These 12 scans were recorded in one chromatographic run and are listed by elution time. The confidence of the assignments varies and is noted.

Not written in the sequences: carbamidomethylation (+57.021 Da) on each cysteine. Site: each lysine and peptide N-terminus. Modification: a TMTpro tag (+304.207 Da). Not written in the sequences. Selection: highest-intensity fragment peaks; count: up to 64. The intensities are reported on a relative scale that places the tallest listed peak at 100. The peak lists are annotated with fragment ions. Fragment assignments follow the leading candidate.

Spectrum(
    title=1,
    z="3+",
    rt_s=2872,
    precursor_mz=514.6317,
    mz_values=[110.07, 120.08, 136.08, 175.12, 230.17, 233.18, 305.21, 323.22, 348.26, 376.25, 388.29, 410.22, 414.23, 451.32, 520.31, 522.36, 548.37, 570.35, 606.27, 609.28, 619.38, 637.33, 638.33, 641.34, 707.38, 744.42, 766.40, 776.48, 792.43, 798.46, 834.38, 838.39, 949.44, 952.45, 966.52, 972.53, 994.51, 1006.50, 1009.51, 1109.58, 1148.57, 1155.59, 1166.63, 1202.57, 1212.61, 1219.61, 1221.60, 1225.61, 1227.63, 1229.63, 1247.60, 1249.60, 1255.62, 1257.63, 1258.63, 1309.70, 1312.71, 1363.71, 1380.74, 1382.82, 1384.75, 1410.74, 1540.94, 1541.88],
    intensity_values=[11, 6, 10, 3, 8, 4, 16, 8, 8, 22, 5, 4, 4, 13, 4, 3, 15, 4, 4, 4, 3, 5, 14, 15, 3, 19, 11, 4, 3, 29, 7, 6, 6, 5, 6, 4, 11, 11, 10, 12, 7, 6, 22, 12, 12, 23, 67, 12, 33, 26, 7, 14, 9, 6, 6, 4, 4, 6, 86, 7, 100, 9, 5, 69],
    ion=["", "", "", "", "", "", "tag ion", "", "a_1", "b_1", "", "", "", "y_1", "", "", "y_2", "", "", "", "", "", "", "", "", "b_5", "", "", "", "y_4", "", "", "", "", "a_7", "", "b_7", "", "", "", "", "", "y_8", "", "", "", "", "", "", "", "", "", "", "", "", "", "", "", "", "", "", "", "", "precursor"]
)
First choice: APVGDVEPK plus a sodium ion in place of a proton (+21.982 Da), site not determined
Posterior probability: 0.90
Lower-ranked matches: -

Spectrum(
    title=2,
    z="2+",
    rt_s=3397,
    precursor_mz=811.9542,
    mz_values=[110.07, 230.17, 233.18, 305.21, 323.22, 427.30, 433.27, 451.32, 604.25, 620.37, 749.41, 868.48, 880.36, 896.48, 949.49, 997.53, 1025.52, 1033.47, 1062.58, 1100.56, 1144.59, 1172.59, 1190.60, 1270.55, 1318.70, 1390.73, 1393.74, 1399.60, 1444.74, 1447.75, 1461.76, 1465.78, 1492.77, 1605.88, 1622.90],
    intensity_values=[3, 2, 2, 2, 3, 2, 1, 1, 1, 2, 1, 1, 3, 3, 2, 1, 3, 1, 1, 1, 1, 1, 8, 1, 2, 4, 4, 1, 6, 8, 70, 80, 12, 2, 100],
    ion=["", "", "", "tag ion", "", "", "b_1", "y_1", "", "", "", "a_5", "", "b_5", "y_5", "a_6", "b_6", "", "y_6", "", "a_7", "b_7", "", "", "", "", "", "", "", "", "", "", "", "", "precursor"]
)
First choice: QQIAEEFK with a sodium ion in place of a proton (+21.982 Da); the site is not settled
Posterior probability: 0.40
Lower-ranked matches: -

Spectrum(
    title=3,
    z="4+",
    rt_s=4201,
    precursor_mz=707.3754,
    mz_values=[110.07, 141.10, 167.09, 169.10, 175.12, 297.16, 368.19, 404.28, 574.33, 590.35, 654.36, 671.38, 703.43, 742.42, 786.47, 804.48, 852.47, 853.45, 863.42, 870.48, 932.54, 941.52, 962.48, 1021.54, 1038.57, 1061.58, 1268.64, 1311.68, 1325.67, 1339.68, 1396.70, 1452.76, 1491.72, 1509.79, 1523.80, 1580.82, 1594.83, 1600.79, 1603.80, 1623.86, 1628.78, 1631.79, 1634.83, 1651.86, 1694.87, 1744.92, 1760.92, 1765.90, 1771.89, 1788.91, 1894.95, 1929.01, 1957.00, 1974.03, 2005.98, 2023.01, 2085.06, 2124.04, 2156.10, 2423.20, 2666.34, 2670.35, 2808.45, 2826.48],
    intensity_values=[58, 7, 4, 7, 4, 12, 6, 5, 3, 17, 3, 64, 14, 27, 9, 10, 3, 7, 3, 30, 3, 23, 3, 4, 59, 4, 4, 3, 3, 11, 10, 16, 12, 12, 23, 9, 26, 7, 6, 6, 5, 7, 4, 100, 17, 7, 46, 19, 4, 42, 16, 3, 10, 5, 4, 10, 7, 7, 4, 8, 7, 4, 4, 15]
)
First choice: unidentified

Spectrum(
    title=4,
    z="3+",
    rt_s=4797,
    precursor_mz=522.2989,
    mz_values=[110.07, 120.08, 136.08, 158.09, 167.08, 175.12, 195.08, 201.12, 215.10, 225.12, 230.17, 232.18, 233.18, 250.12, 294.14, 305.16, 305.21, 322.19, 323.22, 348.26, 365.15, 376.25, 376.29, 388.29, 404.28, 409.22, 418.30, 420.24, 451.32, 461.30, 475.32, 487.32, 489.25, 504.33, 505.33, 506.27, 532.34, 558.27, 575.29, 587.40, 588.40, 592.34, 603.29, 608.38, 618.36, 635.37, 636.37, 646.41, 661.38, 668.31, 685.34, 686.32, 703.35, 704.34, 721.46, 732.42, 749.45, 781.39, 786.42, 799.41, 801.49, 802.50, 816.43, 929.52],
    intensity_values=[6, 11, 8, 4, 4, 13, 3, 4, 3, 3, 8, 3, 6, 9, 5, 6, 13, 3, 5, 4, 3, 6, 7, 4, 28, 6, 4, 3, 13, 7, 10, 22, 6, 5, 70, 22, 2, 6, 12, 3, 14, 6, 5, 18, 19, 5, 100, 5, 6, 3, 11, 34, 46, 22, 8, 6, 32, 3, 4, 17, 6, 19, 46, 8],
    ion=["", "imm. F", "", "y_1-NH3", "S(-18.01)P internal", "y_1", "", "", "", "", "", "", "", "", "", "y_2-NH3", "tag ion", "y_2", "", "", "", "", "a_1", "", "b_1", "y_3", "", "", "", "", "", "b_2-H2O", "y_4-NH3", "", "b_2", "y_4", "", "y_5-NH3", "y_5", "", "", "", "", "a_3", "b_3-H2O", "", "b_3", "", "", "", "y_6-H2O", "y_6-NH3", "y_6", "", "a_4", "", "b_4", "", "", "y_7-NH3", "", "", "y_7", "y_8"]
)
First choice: VTMILQS(-18.01)PSFR
Posterior probability: 0.90
Lower-ranked matches: -

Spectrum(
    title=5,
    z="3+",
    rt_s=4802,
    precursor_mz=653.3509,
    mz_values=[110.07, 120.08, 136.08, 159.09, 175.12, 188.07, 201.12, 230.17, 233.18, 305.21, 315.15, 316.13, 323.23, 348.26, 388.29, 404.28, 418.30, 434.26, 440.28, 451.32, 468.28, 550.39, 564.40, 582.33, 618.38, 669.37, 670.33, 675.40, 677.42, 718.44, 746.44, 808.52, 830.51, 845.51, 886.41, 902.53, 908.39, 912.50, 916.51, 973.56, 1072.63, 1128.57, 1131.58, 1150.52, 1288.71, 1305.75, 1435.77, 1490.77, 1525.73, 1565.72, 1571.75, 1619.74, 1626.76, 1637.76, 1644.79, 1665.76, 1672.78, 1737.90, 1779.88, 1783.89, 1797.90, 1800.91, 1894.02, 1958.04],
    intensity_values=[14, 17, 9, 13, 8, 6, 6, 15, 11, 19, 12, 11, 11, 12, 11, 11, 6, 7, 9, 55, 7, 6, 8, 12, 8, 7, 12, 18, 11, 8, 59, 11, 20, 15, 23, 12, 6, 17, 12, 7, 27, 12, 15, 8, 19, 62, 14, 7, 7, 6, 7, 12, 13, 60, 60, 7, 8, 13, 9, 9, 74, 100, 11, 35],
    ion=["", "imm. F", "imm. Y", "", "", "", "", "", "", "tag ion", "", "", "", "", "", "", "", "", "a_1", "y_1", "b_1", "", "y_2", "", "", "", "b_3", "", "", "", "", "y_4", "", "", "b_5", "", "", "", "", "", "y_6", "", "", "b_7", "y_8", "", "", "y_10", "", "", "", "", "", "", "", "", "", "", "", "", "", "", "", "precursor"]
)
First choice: YSDTDIEPFLK with a sodium ion in place of a proton (+21.982 Da); the site is not settled
Posterior probability: 0.90
Lower-ranked matches: -

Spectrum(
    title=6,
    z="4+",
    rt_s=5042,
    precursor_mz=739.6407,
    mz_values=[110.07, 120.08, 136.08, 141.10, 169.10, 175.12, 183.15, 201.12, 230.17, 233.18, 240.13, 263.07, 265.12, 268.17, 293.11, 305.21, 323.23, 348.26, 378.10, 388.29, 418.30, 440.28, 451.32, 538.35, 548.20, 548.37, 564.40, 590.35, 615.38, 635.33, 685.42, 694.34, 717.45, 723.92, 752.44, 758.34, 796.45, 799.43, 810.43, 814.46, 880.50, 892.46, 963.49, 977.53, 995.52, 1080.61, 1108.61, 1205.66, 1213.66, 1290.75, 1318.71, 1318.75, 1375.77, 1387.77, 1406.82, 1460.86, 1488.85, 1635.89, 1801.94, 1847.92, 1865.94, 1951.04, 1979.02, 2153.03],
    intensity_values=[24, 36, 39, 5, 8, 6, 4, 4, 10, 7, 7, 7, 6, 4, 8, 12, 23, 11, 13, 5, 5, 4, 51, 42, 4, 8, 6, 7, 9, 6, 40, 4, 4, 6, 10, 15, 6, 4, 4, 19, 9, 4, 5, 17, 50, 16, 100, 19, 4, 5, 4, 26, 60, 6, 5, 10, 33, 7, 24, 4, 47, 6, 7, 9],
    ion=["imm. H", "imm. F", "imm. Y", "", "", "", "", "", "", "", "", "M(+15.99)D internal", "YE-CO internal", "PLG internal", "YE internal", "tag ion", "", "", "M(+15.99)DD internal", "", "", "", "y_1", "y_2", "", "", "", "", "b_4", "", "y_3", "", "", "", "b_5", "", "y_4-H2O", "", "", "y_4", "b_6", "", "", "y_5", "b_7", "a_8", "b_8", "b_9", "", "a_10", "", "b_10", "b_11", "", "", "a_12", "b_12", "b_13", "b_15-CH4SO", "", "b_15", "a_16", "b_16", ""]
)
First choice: PGGVHQDLPLGLM(+15.99)DDIYEFSK
Posterior probability: 0.99
Lower-ranked matches: -

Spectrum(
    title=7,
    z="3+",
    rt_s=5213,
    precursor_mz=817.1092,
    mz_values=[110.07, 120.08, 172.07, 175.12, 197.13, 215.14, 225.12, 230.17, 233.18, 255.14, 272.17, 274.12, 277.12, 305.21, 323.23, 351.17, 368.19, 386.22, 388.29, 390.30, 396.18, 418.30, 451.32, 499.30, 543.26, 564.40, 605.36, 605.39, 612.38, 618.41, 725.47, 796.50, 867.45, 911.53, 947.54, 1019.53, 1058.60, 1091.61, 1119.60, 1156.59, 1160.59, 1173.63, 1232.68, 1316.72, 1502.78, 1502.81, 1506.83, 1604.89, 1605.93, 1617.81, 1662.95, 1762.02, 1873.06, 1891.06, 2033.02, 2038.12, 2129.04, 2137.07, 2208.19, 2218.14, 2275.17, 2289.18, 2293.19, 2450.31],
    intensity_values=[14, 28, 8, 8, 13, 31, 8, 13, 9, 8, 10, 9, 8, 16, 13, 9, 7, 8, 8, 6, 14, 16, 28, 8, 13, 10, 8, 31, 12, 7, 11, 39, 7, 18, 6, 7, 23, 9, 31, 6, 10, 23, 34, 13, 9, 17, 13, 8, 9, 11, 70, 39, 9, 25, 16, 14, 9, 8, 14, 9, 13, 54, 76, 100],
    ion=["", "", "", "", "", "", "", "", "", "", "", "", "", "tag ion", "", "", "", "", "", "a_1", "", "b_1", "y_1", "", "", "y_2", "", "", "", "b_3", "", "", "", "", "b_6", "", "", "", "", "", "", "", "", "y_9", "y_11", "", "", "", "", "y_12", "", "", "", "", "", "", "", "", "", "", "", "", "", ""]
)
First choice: ITVVDDADTVELCGALK plus a sodium ion in place of a proton (+21.982 Da), site not determined
Posterior probability: 0.40
Lower-ranked matches: -

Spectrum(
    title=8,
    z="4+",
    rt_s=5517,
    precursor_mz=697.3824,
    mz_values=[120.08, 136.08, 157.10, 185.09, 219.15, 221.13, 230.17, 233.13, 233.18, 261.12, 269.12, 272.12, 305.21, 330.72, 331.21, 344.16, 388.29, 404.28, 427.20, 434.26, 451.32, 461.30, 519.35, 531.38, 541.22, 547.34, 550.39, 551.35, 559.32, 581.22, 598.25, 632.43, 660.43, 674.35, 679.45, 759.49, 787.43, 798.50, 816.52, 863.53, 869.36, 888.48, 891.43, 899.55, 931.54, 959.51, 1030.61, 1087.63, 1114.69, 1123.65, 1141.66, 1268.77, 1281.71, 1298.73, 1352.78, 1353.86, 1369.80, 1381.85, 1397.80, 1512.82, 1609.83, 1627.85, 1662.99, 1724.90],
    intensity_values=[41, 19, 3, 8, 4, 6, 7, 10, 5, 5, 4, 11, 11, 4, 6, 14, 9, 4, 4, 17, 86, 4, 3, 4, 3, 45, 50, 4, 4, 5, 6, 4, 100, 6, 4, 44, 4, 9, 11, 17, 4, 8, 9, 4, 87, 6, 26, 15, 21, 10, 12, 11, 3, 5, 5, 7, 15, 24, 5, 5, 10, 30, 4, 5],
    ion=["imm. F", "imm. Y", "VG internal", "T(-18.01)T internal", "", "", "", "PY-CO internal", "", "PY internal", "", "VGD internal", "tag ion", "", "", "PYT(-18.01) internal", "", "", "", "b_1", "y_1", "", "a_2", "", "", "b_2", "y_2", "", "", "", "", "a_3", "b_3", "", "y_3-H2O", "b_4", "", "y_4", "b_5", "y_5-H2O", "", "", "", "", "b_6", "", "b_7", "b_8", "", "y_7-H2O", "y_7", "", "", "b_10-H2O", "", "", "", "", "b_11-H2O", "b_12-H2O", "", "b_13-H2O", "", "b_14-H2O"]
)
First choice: EILVGDVGQTVDDPYT(-18.01)TFVK
Posterior probability: 0.35
Lower-ranked matches: EILVGDVGQT(-18.01)VDDPYTTFVK 0.25; EILVGDVGQTVD(-18.01)DPYTTFVK 0.10; EILVGDVGQTVDD(-18.01)PYTTFVK 0.05

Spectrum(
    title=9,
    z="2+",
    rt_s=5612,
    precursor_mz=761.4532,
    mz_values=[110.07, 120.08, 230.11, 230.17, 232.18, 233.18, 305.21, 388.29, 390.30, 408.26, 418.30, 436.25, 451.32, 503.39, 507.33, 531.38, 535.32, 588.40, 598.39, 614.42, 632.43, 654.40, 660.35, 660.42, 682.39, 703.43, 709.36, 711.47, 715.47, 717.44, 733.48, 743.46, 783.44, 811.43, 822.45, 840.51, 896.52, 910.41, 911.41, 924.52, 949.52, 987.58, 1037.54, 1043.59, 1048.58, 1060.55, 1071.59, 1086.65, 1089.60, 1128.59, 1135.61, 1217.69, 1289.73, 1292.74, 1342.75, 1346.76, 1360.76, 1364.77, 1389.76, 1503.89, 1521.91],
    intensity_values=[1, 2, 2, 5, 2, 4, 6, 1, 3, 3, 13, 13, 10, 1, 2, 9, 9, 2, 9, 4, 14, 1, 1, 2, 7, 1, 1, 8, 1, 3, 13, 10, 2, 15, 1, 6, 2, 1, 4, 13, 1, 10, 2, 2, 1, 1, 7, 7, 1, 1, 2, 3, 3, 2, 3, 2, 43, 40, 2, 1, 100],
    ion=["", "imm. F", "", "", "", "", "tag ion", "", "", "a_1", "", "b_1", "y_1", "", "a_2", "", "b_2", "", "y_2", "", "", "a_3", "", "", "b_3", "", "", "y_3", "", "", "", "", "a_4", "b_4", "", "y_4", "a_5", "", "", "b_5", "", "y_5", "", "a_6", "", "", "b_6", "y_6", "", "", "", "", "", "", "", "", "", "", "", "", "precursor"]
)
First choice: MVFELFK
Posterior probability: 0.99
Lower-ranked matches: -

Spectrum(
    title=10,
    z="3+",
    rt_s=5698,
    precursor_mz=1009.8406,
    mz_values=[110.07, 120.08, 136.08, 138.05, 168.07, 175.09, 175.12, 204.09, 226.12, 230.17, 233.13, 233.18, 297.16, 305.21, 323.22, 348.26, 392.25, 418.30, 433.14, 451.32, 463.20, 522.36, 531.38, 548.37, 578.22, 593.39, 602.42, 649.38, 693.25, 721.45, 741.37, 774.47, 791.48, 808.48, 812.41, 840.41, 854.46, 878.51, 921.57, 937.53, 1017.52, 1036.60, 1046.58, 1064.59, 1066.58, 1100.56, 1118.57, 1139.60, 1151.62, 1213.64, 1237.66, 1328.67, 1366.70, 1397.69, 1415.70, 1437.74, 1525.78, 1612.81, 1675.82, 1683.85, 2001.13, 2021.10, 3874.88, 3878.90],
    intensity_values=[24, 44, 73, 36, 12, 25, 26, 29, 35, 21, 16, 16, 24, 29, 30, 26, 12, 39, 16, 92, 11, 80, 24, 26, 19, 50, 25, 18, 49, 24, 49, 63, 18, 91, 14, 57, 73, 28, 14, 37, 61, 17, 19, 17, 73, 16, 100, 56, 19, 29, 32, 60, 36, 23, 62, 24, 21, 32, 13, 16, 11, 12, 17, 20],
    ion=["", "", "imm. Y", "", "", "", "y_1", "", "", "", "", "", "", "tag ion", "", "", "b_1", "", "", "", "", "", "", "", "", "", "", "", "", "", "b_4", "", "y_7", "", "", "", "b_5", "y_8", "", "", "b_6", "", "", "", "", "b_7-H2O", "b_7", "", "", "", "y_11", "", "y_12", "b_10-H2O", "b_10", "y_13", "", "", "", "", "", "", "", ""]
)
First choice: SEGYLYTPQ(+0.98)ASSAEVEMSAYVVLAR via the M+1 peak
Posterior probability: 0.85
Lower-ranked matches: SEGYLYTPQASSAEVEMSAYVVLAR via the M+2 peak 0.05

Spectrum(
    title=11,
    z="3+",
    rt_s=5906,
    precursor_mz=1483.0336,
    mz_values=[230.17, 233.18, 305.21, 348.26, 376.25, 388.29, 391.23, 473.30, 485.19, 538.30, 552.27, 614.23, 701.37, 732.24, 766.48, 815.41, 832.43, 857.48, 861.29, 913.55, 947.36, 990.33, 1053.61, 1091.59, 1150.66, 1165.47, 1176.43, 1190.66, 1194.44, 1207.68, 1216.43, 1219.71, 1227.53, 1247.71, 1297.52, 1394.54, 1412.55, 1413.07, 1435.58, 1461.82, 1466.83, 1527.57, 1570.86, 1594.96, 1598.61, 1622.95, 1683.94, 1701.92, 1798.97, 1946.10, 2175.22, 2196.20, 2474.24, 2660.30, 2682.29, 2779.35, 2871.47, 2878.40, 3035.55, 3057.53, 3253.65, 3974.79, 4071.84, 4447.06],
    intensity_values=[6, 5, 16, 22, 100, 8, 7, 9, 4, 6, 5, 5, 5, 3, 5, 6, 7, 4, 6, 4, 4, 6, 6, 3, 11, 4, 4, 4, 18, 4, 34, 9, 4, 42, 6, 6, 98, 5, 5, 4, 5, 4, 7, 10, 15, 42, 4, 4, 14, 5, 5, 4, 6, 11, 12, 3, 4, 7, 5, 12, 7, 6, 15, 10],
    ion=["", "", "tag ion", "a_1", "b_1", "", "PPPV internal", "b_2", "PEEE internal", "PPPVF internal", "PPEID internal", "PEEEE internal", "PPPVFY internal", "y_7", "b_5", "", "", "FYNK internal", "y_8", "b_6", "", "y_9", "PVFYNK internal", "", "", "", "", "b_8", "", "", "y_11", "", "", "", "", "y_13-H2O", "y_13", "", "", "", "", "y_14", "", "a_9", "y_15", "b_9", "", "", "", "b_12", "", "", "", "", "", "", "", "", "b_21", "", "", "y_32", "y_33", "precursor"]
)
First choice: APPPVFYNKPPEIDITCWDADPVPEEEEGFEGGD with a sodium ion in place of a proton (+21.982 Da) (unlocalised)
Posterior probability: 0.40
Lower-ranked matches: -

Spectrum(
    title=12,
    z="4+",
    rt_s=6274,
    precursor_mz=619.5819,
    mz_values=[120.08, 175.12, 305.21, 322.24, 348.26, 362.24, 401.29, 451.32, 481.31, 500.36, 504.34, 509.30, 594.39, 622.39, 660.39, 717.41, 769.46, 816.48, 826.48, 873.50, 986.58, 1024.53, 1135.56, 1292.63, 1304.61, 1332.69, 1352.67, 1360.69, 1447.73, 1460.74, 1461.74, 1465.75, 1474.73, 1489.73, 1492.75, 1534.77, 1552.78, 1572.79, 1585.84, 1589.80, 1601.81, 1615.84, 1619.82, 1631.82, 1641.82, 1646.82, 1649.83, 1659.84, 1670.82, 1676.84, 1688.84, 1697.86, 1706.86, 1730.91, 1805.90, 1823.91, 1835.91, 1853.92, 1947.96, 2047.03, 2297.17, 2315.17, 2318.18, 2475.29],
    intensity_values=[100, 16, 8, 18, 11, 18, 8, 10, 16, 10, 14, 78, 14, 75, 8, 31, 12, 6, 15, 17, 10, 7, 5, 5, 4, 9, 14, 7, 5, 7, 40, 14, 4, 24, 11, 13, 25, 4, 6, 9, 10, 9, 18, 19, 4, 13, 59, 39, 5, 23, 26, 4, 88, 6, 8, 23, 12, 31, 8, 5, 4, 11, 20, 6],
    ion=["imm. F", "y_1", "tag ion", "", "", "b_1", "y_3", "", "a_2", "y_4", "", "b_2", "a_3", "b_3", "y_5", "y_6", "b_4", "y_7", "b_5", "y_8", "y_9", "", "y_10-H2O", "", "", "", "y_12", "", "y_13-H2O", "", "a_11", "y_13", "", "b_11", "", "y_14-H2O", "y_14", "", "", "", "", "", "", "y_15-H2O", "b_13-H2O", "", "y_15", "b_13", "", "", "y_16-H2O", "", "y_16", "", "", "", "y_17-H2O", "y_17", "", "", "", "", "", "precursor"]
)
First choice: GFLFGPSLAQELGVGCVLIR with a calcium ion in place of two protons (+37.947 Da); the site is not settled
Posterior probability: 0.90
Lower-ranked matches: -

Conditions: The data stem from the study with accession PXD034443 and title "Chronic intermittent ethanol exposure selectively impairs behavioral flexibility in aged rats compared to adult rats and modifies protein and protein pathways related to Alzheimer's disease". The sample material stems from Rattus norvegicus. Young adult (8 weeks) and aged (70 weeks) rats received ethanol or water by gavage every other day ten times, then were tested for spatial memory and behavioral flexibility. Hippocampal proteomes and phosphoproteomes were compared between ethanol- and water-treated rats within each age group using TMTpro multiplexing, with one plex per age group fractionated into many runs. Conditions of this sample: material: hippocampus; time: aged (70 weeks old at start); tmt mix: ethanol gavage and water gavage rats; fraction: 22. Proteins were subjected to digestion with trypsin. The instrument in this experiment was Q Exactive HF.